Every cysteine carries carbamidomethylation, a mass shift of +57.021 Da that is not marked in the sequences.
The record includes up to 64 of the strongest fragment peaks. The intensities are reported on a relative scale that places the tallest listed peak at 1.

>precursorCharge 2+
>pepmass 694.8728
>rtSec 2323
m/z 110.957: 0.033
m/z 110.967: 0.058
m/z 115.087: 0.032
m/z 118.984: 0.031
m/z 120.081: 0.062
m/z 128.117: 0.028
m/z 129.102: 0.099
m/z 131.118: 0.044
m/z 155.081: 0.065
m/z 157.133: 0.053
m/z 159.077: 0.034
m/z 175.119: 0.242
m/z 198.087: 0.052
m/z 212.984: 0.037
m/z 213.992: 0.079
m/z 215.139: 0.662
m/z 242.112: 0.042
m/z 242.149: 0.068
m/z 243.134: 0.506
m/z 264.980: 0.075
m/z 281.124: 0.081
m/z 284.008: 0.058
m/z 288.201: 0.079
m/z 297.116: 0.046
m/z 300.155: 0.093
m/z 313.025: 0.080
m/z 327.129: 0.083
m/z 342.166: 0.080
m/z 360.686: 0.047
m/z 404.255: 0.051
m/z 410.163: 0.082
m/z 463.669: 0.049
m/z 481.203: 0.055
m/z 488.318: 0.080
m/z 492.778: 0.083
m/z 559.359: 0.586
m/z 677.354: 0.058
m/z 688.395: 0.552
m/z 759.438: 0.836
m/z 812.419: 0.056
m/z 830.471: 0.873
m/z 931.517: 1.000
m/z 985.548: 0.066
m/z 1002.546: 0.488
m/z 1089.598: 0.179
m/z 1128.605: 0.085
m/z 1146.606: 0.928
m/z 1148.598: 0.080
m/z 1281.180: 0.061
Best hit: LQ[Deamidated]GSATAAEASLLR
ID confidence: confident
Close rivals: none close
Mods: deamidation on Q2
Monoisotopic mass: 1387.7307 Da
Backbone bonds with an ion: 11 of 13
From protein: Lck-interacting transmembrane adapter 1 (LIME1, Q9H400)
Neutral mass: 1387.731 Da
Residues whose order the peaks leave open: L1-Q2, S11-L12
Peak labels: {"y9": 931.517, "y12": 1146.606, "y8": 830.471, "y7": 759.438, "a2": 215.139, "y5": 559.359, "y6": 688.395, "b2": 243.134, "y10": 1002.546, "y1": 175.119, "y11": 1089.598, "b3": 300.155, "y12-H2O": 1128.605, "y10-H2O²⁺": 492.778, "y4": 488.318, "y2": 288.201, "y10-NH3": 985.548, "SA internal": 159.077}

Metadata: Source organism: Homo sapiens. Protease: trypsin. Tandem mass spectra were obtained by HCD.